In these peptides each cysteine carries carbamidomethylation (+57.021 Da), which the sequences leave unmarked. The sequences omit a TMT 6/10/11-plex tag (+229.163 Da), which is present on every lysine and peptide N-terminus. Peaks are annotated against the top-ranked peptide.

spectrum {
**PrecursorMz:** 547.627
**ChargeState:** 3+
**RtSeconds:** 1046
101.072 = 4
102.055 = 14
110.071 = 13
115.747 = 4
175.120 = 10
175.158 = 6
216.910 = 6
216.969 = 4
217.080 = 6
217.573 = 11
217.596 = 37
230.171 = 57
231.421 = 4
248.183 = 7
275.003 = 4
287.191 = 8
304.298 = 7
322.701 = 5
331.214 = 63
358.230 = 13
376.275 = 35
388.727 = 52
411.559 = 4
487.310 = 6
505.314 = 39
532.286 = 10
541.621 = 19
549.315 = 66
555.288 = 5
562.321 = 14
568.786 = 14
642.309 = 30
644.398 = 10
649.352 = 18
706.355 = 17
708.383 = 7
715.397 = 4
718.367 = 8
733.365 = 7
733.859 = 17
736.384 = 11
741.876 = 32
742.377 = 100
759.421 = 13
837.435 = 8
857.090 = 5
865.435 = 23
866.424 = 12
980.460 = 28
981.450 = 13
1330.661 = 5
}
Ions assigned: y1+ (376.28), y2+ (505.31), y3++ (331.21), y4++ (388.73), b1+ (287.19), b2+ (358.23), b4+ (562.32), b5+ (649.35), b6+ (736.38), b7+ (865.44), b8+ (980.46), b9++ (568.79), y2-H2O+ (487.31), y3-NH3+ (644.40), y3-NH3++ (322.70), y4-NH3+ (759.42), b6-H2O+ (718.37), a7+ (837.44), prec-H2O+++ (541.62), internal SE (217.08), imm E (102.06), cleaved tag (230.17)
Candidates, best first: {"GAFGSSEDREK": "almost certain"}
Chemical formula: C64[13C]8H115N17[15N]2O24; Cleavages seen: 9 of 10; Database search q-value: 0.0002; Protein: Tapasin-related protein (Tapbpl, A6ILT2); Protein positions: 49-59; Species: Rattus norvegicus

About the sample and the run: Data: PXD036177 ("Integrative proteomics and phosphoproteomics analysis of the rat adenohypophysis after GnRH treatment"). The sample was prepared from Rattus norvegicus. Sample details: material: adenohypophysis; multiplexed conditions: negative control and GnRH (gonadorelin) treated. Protease: trypsin. Setup: Q Exactive HF, HCD.